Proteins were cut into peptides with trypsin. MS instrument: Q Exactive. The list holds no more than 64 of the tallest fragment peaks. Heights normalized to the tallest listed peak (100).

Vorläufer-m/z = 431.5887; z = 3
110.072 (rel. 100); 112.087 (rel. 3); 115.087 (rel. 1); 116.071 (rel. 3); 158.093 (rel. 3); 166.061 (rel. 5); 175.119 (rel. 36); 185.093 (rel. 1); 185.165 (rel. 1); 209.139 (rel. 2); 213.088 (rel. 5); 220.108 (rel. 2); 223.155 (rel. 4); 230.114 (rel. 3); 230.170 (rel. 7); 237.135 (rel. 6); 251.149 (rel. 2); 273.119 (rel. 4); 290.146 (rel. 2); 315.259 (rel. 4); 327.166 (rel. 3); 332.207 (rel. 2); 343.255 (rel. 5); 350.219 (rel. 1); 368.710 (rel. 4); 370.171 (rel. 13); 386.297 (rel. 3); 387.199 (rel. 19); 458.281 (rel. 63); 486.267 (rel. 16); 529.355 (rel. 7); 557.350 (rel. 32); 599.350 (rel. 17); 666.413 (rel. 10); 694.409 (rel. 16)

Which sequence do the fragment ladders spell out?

Precursor (3+) at m/z 431.5887: neutral mass 1291.744 Da.

y-ion series, C-terminus onward, starting at 19.018 (water plus a proton):
y1 175.119: +156.101 = R
y2 290.146: +115.027 = D
y3 387.199: +97.053 = P
y4 486.267: +99.068 = V
y5 599.350: +113.083 = L/I
Difference between MH+ and the last y ion: 693.40 = an unresolved gap

The b-ion series, read from the N-terminus, with a start of 1.007 (one proton):
b1 343.255: +342.248 = L/I with the terminal +229.16
b2 458.281: +115.026 = D
b3 557.350: +99.069 = V
b4 694.409: +137.059 = H

Matched peptide: (+229.16)-IDVHLVPDR. Calculated mass: 1291.745 Da. Note that the steps do not separate L from I.

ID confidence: confident
Fragment matches: [(110.072, "immonium H"), (112.087, "immonium R-NH3"), (158.093, "y1-NH3"), (175.119, "y1"), (185.093, "int(PD-CO)"), (209.139, "int(VH-CO)"), (213.088, "int(PD)"), (223.155, "int(HL-CO)"), (230.170, "cleaved tag"), (237.135, "int(VH)"), (251.149, "int(HL)"), (273.119, "y2-NH3"), (290.146, "y2"), (315.259, "a1"), (343.255, "b1"), (350.219, "int(VHL)"), (368.710, "y6²⁺"), (370.171, "y3-NH3"), (387.199, "y3"), (458.281, "b2"), (486.267, "y4"), (529.355, "a3"), (557.350, "b3"), (599.350, "y5"), (666.413, "a4"), (694.409, "b4")]